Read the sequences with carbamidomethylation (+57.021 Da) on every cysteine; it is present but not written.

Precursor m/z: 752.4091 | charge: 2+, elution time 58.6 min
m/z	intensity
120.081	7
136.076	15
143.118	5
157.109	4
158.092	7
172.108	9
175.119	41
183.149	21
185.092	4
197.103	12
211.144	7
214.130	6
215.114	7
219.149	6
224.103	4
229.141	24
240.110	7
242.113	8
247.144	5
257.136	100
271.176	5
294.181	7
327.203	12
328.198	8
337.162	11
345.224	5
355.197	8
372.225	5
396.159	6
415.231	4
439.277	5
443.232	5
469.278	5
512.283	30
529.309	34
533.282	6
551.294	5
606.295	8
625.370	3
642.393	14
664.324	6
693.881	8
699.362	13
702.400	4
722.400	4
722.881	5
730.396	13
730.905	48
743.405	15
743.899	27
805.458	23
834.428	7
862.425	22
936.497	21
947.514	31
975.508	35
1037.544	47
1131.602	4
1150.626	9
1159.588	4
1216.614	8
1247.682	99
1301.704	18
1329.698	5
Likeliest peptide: [Carbamyl]-GRPITMYIPSGIR - 0.99
PTMs: carbamylation on the N-terminus; Theoretical neutral mass: 1502.8028 Da; Precursor mass error: +0.6 ppm; Share of listed intensity explained: 82%; Protein: Echinoderm microtubule-associated protein-like 3 (EML3, Q32P44); Residues: 222-234; Species: Homo sapiens; Precursor neutral mass: 1502.804 Da; Order not fixed by the main ion series: P9-S10
Interpreted peaks: 175.119 is y1 | 345.224 is y3 | 529.309 is y5 | 642.393 is y6 | 805.458 is y7 | 936.497 is y8 | 1037.544 is y9 | 1150.626 is y10 | 1247.682 is y11 | 702.400 is y12^2+ | 257.136 is b2 | 699.362 is b6 | 862.425 is b7 | 975.508 is b8 | 1159.588 is b10 | 1216.614 is b11 | 1329.698 is b12 | 157.109 is y1-H2O | 158.092 is y1-NH3 | 271.176 is y2-NH3 | 328.198 is y3-NH3 | 415.231 is y4-NH3 | 512.283 is y5-NH3 | 625.370 is y6-NH3 | 693.881 is y12-NH3^2+ | 240.110 is b2-NH3 | 337.162 is b3-NH3 | 551.294 is b5-NH3 | 229.141 is a2 | 834.428 is a7 | 947.514 is a8 | 1131.602 is a10 | 1301.704 is a12 | 743.405 is prec-H2O^2+ | 743.899 is prec-NH3^2+ | 183.149 is internal-PI-CO | 185.092 is internal-PS | 211.144 is internal-PI | 224.103 is internal-PSG-H2O | 242.113 is internal-PSG | 355.197 is internal-IPSG | 396.159 is internal-TMY | 443.232 is internal-PITM | 606.295 is internal-PITMY | 136.076 is imm(Y)

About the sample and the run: Derived from Homo sapiens. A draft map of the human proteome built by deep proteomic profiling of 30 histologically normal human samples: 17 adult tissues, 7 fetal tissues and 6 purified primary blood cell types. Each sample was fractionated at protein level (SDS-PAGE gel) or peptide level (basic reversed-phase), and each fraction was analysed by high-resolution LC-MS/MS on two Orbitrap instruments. Conditions of this sample: clinical group: histologically normal; time: adult; material: CD4+ T cells; extract: basic reversed-phase peptide fractionation; method: basic reversed-phase fractionation, LTQ Orbitrap Elite; fraction: 13. The proteins were cleaved with trypsin. Fragmentation was done with HCD.